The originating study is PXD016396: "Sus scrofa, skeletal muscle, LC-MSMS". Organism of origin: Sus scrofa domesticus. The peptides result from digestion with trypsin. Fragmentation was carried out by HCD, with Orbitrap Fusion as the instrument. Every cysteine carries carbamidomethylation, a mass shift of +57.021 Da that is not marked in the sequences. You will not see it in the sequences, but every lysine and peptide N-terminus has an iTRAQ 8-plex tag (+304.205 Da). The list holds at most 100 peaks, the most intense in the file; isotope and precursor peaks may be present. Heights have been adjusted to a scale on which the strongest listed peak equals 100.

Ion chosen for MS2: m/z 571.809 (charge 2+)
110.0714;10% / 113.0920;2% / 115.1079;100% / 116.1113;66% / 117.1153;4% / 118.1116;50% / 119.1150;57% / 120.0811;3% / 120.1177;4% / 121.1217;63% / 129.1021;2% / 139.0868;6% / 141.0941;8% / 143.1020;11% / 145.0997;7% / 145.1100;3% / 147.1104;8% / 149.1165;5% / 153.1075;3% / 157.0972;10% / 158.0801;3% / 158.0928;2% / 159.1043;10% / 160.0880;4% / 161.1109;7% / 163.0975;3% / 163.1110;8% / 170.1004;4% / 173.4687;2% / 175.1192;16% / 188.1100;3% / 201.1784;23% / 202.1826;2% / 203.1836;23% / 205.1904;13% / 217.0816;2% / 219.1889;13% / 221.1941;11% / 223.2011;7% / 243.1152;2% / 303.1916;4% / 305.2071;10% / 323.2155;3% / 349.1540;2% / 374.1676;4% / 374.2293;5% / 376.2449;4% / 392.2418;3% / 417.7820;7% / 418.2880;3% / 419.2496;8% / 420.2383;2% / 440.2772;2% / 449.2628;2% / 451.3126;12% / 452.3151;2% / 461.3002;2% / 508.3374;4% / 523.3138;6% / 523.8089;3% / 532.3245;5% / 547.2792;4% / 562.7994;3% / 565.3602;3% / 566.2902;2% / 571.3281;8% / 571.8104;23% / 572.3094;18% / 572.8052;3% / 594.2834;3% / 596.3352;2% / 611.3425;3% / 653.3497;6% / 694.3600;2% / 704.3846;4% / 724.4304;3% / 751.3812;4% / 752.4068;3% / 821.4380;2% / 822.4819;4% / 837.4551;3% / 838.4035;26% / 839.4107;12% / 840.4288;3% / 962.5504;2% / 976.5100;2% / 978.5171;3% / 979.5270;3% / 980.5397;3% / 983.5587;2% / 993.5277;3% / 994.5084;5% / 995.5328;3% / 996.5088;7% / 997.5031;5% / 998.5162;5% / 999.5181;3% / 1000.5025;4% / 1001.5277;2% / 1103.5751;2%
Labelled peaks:
- y1, 175.12
- y5, 547.28
- y6, 694.36
- y7, 751.38
- b1, 392.24
- b2, 449.26
- b3, 596.34
- b4, 653.35
- y1-NH3, 158.09
- y3-NH3, 374.17
- b6-H2O, 821.44
- prec-H2O++, 562.80
- prec++, 571.81
- tag reporter, 115.11
- tag reporter, 116.11
- tag reporter, 117.12
- tag reporter, 118.11
- tag reporter, 119.12
- tag reporter, 120.12
- tag reporter, 121.12
- prec++ isotope, 572.31
Likeliest peptide: SGFGVSER (prob. 90%)
Formula: C42[13C]7H79N14[15N]O16
Share of listed intensity explained: 50%
Backbone bonds with an ion: 5 of 7
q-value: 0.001
Residues whose order the peaks leave open: V5-E7